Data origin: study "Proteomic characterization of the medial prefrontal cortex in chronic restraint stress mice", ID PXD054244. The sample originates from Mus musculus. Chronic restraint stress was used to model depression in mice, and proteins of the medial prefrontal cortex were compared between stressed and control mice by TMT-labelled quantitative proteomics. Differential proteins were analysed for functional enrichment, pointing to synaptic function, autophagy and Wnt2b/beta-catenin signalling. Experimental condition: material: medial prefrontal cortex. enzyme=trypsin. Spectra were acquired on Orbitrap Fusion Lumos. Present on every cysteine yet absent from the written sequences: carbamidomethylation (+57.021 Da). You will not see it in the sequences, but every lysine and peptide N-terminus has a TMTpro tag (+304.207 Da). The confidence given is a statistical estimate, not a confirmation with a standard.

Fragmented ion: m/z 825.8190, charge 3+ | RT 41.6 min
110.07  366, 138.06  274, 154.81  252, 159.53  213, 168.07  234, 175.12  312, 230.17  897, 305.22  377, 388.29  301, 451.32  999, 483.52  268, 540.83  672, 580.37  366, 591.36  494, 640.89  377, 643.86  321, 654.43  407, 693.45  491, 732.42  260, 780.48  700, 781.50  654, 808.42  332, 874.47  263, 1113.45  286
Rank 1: KDLDTVQTWSLEK [99%]
Formula: C93[13C]21H186N20[15N]6O33; Bond coverage: 7 of 12; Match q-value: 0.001; Protein: Microtubule-actin cross-linking factor 1, isoforms 1/2/3/4 (Macf1, Q9QXZ0); Protein positions: 965-977; Taxon: Mus musculus; Stretches of unproven order: K1-D4, Q7-W9
Fragment ions: 305.22 -> intact tag, 451.32 -> y1, 540.83 -> b4^2, 580.37 -> y2, 591.36 -> b5^2, 640.89 -> b6^2, 693.45 -> y3, 780.48 -> y4